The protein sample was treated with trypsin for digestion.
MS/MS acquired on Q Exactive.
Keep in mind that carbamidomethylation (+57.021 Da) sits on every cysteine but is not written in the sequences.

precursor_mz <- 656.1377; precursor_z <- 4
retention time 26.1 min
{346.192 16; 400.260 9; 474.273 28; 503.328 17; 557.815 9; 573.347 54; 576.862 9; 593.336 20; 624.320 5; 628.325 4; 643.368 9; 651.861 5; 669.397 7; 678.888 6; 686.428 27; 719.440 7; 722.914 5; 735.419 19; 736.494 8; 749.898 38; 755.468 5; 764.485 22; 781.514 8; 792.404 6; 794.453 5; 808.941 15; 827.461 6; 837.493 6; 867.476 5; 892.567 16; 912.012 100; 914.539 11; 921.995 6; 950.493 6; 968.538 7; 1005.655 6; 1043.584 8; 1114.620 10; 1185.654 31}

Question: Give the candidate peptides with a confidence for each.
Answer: LLARPNVKLFNAVAAEDLIVKGNR 99%

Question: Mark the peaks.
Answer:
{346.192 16 ?; 400.260 9 y7++; 474.273 28 y4; 503.328 17 b9++; 557.815 9 y10++; 573.347 54 y5; 576.862 9 b10++; 593.336 20 y11++; 624.320 5 ?; 628.325 4 ?; 643.368 9 ?; 651.861 5 ?; 669.397 7 b12++; 678.888 6 ?; 686.428 27 y6; 719.440 7 ?; 722.914 5 ?; 735.419 19 y14++; 736.494 8 ?; 749.898 38 ?; 755.468 5 ?; 764.485 22 b7; 781.514 8 ?; 792.404 6 ?; 794.453 5 ?; 808.941 15 y15++; 827.461 6 ?; 837.493 6 ?; 867.476 5 ?; 892.567 16 b8; 912.012 100 b17++; 914.539 11 y8; 921.995 6 ?; 950.493 6 ?; 968.538 7 b18++; 1005.655 6 b9; 1043.584 8 y9; 1114.620 10 y10; 1185.654 31 y11}

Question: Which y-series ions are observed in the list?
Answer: y4, y5, y6, y7, y8, y9, y10, y11, y14 and y15.

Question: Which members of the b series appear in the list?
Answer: b7, b8, b9, b10, b12, b17 and b18.